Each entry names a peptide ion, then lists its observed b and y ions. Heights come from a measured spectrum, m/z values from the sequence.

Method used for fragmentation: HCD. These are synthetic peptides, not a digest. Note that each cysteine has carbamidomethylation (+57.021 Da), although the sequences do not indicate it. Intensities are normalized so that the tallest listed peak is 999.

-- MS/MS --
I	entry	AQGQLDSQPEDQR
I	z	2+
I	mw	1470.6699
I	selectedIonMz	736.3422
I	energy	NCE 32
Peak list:
175.119:90 (y1)
200.103:410 (b2)
257.124:120 (b3)
303.178:529 (y2)
385.183:130 (b4)
418.204:70 (y3)
498.267:60 (b5)
544.254:30 (y9²⁺)
547.247:40 (y4)
613.294:40 (b6)
636.794:50 (y11²⁺)
644.300:999 (y5)
772.358:120 (y6)
828.385:50 (b8)
859.390:390 (y7)
974.417:579 (y8)
1087.501:460 (y9)
1215.560:50 (y10)
1272.582:539 (y11)

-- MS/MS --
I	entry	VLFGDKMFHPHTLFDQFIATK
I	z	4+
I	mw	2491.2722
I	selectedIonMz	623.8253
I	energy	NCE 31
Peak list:
147.113:589 (y1)
213.160:820 (b2)
248.160:482 (y2)
290.179:54 (y5²⁺)
319.198:820 (y3)
432.282:731 (y4)
532.277:71 (b5)
579.350:696 (y5)
592.322:54 (y10²⁺)
595.964:161 (b15³⁺)
654.342:107 (y16³⁺)
655.329:125 (b11²⁺)
705.853:214 (b12²⁺)
707.409:285 (y6)
709.377:375 (y12²⁺)
711.691:161 (y18³⁺)
749.047:71 (b19³⁺)
760.714:999 (y19³⁺)
762.395:232 (b13²⁺)
777.907:71 (y13²⁺)
791.412:71 (b7)
798.409:268 (y20³⁺)
822.436:464 (y7)
835.929:196 (b14²⁺)
893.443:392 (b15²⁺)
916.961:143 (y15²⁺)
938.480:89 (b8)
957.472:268 (b16²⁺)
969.504:232 (y8)
1038.522:54 (y17²⁺)
1067.033:107 (y18²⁺)
1075.539:161 (b9)
1082.588:89 (y9)
1183.636:71 (y10)

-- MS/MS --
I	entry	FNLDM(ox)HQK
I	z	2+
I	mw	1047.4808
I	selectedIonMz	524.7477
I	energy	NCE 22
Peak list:
147.113:176 (y1)
262.119:999 (b2)
275.171:176 (y2)
375.203:176 (b3)
394.192:294 (y6²⁺)
412.230:118 (y3)
451.213:646 (y7²⁺)
490.230:118 (b4)
559.266:235 (y4)
674.293:588 (y5)
774.324:176 (b6)
787.377:999 (y6)
901.420:176 (y7)
902.383:118 (b7)

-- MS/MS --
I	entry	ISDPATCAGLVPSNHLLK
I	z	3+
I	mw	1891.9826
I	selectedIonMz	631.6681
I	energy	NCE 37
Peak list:
147.113:70 (y1)
201.123:110 (b2)
260.197:50 (y2)
316.150:40 (b3)
373.281:50 (y3)
404.737:200 (y7²⁺)
484.240:20 (b5)
510.340:80 (y4)
585.288:30 (b6)
624.383:40 (y5)
705.382:10 (y13²⁺)
711.415:100 (y6)
789.427:20 (y15²⁺)
808.468:999 (y7)
817.404:30 (b16²⁺)
873.377:200 (b9)
907.536:170 (y8)
986.461:50 (b10)
1020.620:40 (y9)
1077.641:140 (y10)
1148.679:70 (y11)
1308.709:40 (y12)
1409.757:10 (y13)

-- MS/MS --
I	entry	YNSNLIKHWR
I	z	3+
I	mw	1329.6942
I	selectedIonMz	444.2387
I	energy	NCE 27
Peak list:
175.119:110 (y1)
249.632:60 (y3²⁺)
278.114:80 (b2)
313.680:30 (y4²⁺)
361.198:110 (y2)
370.222:40 (y5²⁺)
426.764:60 (y6²⁺)
483.785:70 (y7²⁺)
498.257:280 (y3)
527.301:829 (y8²⁺)
584.323:999 (y9²⁺)
626.352:260 (y4)
739.436:160 (y5)
852.520:50 (y6)
966.563:20 (y7)

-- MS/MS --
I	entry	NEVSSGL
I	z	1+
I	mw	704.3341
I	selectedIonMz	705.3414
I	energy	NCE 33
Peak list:
132.102:30 (y1)
189.123:110 (y2)
244.093:999 (b2)
276.155:120 (y3)
343.161:579 (b3)
363.187:100 (y4)
430.193:110 (b4)
462.256:50 (y5)
574.247:20 (b6)

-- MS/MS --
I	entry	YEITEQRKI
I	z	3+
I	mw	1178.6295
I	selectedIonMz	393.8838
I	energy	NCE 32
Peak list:
132.102:50 (y1)
260.197:50 (y2)
272.682:30 (y4²⁺)
293.113:150 (b2)
337.203:50 (y5²⁺)
387.727:430 (y6²⁺)
416.298:80 (y3)
444.269:120 (y7²⁺)
508.790:30 (y8²⁺)
544.357:440 (y4)
673.399:460 (y5)
774.447:999 (y6)
887.531:20 (y7)

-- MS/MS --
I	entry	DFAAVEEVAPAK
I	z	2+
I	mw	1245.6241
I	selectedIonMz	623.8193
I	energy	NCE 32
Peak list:
147.113:220 (y1)
218.150:120 (y2)
263.103:929 (b2)
315.203:999 (y3)
334.140:869 (b3)
386.240:380 (y4)
405.177:340 (b4)
485.308:90 (y5)
504.245:60 (b5)
614.351:170 (y6)
743.393:470 (y7)
842.462:400 (y8)
913.499:360 (y9)
984.536:310 (y10)

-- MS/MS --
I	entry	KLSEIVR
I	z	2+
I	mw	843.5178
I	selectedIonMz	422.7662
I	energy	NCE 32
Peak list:
175.119:140 (y1)
242.186:40 (b2)
274.187:20 (y2)
387.271:100 (y3)
516.314:90 (y4)
603.346:999 (y5)
716.430:749 (y6)

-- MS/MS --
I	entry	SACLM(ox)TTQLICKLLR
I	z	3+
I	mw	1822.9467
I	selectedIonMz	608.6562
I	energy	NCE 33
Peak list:
159.076:430 (b2)
175.119:360 (y1)
288.203:210 (y2)
319.107:579 (b3)
345.210:90 (y5²⁺)
401.287:270 (y3)
401.752:50 (y6²⁺)
432.191:30 (b4)
458.294:40 (y7²⁺)
522.323:140 (y8²⁺)
529.382:220 (y4)
572.847:410 (y9²⁺)
623.371:599 (y10²⁺)
689.413:999 (y5)
696.889:839 (y11²⁺)
753.431:500 (y12²⁺)
802.497:839 (y6)
825.425:40 (b14²⁺)
833.446:310 (y13²⁺)
915.581:529 (y7)
1043.639:430 (y8)
1144.687:260 (y9)
1245.735:250 (y10)

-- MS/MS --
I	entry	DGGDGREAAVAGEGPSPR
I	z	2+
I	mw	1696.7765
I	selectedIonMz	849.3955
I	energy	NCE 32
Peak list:
175.119:40 (y1)
272.172:40 (y2)
456.257:30 (y4)
513.278:310 (y5)
558.227:40 (b6)
648.836:30 (y13²⁺)
677.347:999 (y14²⁺)
699.342:60 (y7)
734.861:40 (y15²⁺)
770.379:110 (y8)
791.882:949 (y17²⁺)
869.448:60 (y9)
928.412:30 (b10)
940.485:70 (y10)
999.449:40 (b11)
1011.522:80 (y11)
1140.564:70 (y12)
1185.513:120 (b13)
1242.535:60 (b14)
1426.619:30 (b16)

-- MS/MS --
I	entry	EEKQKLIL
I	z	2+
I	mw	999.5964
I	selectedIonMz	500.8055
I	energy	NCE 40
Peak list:
132.102:549 (y1)
245.186:400 (y2)
259.092:80 (b2)
378.716:390 (b6²⁺)
387.187:130 (b3)
515.246:529 (b4)
643.341:999 (b5)
756.425:629 (b6)
869.509:120 (b7)

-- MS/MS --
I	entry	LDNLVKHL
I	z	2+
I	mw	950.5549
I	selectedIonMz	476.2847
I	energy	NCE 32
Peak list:
132.102:150 (y1)
229.118:390 (b2)
269.161:999 (y2)
343.161:559 (b3)
362.229:260 (y6²⁺)
397.256:390 (y3)
410.737:40 (b7²⁺)
419.743:340 (y7²⁺)
456.245:60 (b4)
496.324:360 (y4)
555.314:50 (b5)
609.408:200 (y5)
723.451:310 (y6)
820.468:60 (b7)
838.478:460 (y7)

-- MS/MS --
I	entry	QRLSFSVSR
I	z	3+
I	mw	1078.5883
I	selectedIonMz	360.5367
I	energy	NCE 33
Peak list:
175.119:999 (y1)
262.151:240 (y2)
285.167:80 (b2)
360.195:170 (b6²⁺)
361.219:260 (y3)
398.251:60 (b3)
448.251:310 (y4)
485.283:140 (b4)
595.320:50 (y5)
632.352:70 (b5)